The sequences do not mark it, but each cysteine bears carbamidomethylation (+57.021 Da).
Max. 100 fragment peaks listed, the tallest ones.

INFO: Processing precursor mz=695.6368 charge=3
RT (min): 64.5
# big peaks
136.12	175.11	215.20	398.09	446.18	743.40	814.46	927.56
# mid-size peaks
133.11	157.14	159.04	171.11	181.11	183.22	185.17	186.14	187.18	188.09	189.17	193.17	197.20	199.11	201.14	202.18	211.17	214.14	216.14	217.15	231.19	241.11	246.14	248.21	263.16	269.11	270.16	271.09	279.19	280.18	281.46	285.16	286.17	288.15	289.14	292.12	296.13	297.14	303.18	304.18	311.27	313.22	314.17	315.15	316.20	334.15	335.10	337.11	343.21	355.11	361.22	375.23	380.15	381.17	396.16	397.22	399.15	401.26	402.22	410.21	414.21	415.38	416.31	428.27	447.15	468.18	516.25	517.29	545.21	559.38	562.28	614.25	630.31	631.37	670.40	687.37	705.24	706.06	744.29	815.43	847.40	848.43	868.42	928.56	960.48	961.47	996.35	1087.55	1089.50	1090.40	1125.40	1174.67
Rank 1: HMEFCYQELCQLAAER
Conf.: 99%
Not ruled out: -
Monoisotopic mass: 2083.8914 Da
Explained intensity: 32%
Bonds covered: 13 of 15
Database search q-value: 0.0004
Source protein: Spectrin beta chain, non-erythrocytic 1 (SPTBN1, Q01082)
Organism: Homo sapiens
Precursor neutral mass: 2083.889 Da
Residues whose order the peaks leave open: H1-M2, A14-E15
Ion assignments: imm Y = 136.12 | y1 = 175.11 | y4 = 446.18 | b3 = 398.09 | b2 = 269.11 | y7 = 847.40 | b5 = 705.24 | y5 = 559.38 | y6 = 687.37 | b3-H2O = 380.15 | y7 isotope = 848.43 | y8 = 960.48 | b4 = 545.21 | b6 = 868.42 | y2-H2O = 286.17 | y3 = 375.23 | b5 isotope = 706.06 | y1-H2O = 157.14 | b7 = 996.35 | a2 = 241.11 | y9 = 1089.50 | y4 isotope = 447.15 | b8 = 1125.40 | y8 isotope = 961.47 | y4-H2O = 428.27 | y9 isotope = 1090.40 | b3-H2O isotope = 381.17

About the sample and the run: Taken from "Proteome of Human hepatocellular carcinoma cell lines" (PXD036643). Species of origin: Homo sapiens. Conditions of this sample: run type: fraction series; strain: HCCLM3; material: cultured cells; health: hepatocellular carcinoma; medium: DMEM with 10% fetal bovine serum; extract: whole-cell lysate tryptic peptides, high-pH reversed-phase fractionated; fraction: 4. The digesting enzyme was trypsin. These are HCD spectra acquired on Q Exactive HF. MS2 resolution: low (0.5 m/z tolerance).